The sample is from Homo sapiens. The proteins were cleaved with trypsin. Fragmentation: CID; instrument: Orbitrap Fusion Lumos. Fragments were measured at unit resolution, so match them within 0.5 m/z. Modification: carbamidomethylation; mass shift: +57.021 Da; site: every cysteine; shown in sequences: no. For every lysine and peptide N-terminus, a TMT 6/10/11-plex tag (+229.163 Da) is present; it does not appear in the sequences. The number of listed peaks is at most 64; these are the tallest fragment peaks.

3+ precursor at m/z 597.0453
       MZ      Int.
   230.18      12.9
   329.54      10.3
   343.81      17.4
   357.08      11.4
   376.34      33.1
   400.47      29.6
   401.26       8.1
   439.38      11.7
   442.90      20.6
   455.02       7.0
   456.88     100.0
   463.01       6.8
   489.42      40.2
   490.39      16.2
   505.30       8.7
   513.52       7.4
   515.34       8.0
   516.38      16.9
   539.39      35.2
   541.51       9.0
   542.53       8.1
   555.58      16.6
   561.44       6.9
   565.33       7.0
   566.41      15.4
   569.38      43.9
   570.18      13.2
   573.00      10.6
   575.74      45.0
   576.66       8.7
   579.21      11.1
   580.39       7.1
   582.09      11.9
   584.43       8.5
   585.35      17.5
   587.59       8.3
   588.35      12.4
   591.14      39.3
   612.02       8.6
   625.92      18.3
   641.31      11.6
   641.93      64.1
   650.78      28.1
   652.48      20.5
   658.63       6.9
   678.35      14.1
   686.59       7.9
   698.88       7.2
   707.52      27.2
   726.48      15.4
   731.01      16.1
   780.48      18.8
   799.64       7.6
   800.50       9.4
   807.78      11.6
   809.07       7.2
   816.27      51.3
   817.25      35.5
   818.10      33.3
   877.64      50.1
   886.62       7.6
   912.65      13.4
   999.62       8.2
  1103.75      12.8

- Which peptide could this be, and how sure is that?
  VKPEPQIYK [near certain]

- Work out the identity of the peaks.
  376.34 -> y1 +K, 539.39 -> y2 +Y, 652.48 -> y3 +I, 780.48 -> y4 +Q, 877.64 -> y5 +P, 439.38 -> y5++, 1103.75 -> y7 +PE, 731.01 -> y8++ +K, 686.59 -> b2 +VK, 343.81 -> b2++, 912.65 -> b4 +PE, 456.88 -> b4++, 505.30 -> b5++ +P, 569.38 -> b6++ +Q, 625.92 -> b7++ +I, 707.52 -> b8++ +Y, 658.63 -> a2, 591.14 -> p-H2O+++

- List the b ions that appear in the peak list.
  b2, b4, b5, b6, b7 and b8.

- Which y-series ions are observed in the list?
  y1, y2, y3, y4, y5, y7 and y8.

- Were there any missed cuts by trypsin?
  Count: 0.